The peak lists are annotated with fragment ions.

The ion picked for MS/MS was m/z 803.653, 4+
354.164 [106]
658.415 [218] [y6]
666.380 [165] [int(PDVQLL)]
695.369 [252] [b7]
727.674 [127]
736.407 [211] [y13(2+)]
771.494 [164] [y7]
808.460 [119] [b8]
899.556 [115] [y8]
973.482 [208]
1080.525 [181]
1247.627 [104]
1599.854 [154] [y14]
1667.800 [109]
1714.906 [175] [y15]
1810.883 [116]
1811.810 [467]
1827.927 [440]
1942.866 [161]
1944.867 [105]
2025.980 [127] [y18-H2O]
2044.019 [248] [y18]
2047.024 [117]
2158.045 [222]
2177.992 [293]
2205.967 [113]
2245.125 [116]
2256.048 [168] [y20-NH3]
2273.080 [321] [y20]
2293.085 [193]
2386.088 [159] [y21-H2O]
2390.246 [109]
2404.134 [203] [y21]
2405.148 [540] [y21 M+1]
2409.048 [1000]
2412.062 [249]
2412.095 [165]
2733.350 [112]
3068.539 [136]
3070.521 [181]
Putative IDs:
- AAPDVQLLMNDSQNDQSKQNDQIDVLLAK (highly likely)
Chemical formula: C134H223N39O50S; Explained intensity: 39%; Cleavages seen: 10 of 28; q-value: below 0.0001; Protein match: D-galactose/methyl-galactoside binding periplasmic protein MglB (mglB, P0AEE5); Species: Escherichia coli; Measured neutral mass: 3210.583 Da; Residues whose order the peaks leave open: A1-L7, N10-D11, S12-N14, S17-D21, D24-K29

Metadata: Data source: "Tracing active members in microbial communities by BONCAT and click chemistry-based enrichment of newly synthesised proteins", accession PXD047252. Species in the dataset: Saccharomyces cerevisiae and Escherichia coli str. K-12 substr. W3110. Experimental condition: extract: newly synthesised protein eluate (amino acid-blocked streptavidin beads). Digested with trypsin. Data acquired on Bruker Daltonics timsTOF series.